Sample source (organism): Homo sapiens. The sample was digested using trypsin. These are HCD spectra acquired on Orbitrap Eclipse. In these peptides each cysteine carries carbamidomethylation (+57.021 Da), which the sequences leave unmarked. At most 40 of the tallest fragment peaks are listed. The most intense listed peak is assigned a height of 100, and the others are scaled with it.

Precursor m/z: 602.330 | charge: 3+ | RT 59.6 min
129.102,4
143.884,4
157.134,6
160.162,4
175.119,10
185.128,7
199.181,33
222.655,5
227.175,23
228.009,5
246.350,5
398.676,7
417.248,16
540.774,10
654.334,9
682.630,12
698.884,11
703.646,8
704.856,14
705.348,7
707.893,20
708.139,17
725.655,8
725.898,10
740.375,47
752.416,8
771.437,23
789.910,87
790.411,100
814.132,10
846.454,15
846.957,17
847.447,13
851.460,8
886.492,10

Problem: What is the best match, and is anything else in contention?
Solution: {"ILVATNLFGRGMDIER": "almost certain"}

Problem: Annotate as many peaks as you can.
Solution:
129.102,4 [none]
143.884,4 [none]
157.134,6 [none]
160.162,4 [none]
175.119,10 [y1]
185.128,7 [none]
199.181,33 [a2]
222.655,5 [none]
227.175,23 [b2]
228.009,5 [none]
246.350,5 [none]
398.676,7 [none]
417.248,16 [y3]
540.774,10 [y9 2+]
654.334,9 [y11 2+]
682.630,12 [none]
698.884,11 [none]
703.646,8 [none]
704.856,14 [y12 2+]
705.348,7 [none]
707.893,20 [none]
708.139,17 [none]
725.655,8 [none]
725.898,10 [none]
740.375,47 [y13 2+]
752.416,8 [none]
771.437,23 [none]
789.910,87 [y14 2+]
790.411,100 [y14 2+ 13C]
814.132,10 [none]
846.454,15 [y15 2+]
846.957,17 [y15 2+ 13C]
847.447,13 [none]
851.460,8 [none]
886.492,10 [none]

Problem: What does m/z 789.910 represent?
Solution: The peak at m/z 789.910 comes from y14 2+, that is, the last 14 residues (VATNLFGRGMDIER), charge 2+.

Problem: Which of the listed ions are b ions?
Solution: b2.

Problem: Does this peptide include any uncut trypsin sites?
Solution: n = 1; after R10.

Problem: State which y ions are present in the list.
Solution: y1, y3, y9, y11, y12, y13, y14 and y15.